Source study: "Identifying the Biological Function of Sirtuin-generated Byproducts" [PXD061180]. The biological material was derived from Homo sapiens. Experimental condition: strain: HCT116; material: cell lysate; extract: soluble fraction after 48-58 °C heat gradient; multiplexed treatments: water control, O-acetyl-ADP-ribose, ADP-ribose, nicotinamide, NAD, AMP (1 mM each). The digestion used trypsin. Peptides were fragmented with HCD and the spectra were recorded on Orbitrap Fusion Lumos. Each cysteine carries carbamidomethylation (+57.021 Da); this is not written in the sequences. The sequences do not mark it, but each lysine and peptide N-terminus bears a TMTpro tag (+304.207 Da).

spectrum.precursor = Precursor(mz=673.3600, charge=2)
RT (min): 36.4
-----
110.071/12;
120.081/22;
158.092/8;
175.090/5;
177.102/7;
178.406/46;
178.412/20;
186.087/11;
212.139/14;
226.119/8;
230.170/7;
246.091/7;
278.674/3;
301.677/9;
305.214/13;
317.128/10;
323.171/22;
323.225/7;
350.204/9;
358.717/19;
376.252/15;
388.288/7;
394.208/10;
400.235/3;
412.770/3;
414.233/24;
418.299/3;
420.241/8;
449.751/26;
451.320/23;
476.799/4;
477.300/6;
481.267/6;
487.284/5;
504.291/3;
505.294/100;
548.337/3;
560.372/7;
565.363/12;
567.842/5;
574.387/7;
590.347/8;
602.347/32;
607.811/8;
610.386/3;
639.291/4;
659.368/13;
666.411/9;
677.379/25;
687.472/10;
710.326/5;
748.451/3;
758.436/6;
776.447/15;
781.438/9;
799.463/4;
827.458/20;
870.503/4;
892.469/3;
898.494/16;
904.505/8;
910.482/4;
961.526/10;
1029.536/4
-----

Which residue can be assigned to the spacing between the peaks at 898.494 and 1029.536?
With a residue mass of 131.040, methionine (M) matches the gap of 131.042.

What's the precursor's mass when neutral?
A neutral mass of 1344.705 Da follows from (m/z − 1.00728) × 2.

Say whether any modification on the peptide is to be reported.
No, there is none to report.

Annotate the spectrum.
305.21: whole tag | 317.13: internal AMN | 323.17: internal PPQ | 376.25: b1 | 394.21: internal PPQA | 477.30: a2 | 487.28: b2-18 | 505.29: b2 | 602.35: b3 | 639.29: internal PPQAMN | 799.46: a5 | 827.46: b5 | 870.50: a6 | 898.49: b6 | 1029.54: b7

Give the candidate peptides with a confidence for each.
AEPPQAMNAL
Assignment confidence: 99%

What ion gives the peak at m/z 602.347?
The ion observed at m/z 602.347 is b3. It represents the first 3 residues (AEP), charge 1+.